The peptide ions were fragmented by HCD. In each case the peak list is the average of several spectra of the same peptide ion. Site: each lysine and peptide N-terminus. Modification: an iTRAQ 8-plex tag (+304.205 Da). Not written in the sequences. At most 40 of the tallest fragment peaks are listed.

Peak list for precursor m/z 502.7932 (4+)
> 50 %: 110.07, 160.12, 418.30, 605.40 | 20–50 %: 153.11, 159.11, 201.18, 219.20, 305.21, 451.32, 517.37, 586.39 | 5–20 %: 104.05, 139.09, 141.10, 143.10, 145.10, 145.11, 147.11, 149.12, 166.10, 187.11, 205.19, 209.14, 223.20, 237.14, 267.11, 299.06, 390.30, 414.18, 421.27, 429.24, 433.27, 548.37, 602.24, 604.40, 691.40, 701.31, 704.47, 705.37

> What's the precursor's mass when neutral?
Result 2007.144 Da; calc: (m/z − 1.00728) × 4.

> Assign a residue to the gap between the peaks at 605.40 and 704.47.
Difference 99.07, in line with valine (V) (residue mass 99.07).

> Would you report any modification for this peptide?
None.

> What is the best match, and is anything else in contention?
{"IVSVGMFEHVGPK": 0.99}

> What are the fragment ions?
451.32 is y_1+, 548.37 is y_2+, 605.40 is y_3+, 704.47 is y_4+, 421.27 is y_5++, 418.30 is b_1+, 517.37 is b_2+, 604.40 is b_3+, 586.39 is b_3-H2O+, 390.30 is a_1+, 159.11 is internal VS-CO, 187.11 is internal VS, 209.14 is internal HV-CO, 237.14 is internal HV, 267.11 is internal EH, 414.18 is internal FEH, 104.05 is imm. M, 110.07 is imm. H, 305.21 is cleaved tag

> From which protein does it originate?
Cyclopropane-fatty-acyl-phospholipid synthase (cfa, P0A9H7), residues 232 to 244.

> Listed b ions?
b1, b2 and b3.

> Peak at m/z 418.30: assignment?
m/z 418.30 represents b_1+, namely the first residue (I), charge 1+.

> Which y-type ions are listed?
y1, y2, y3, y4 and y5.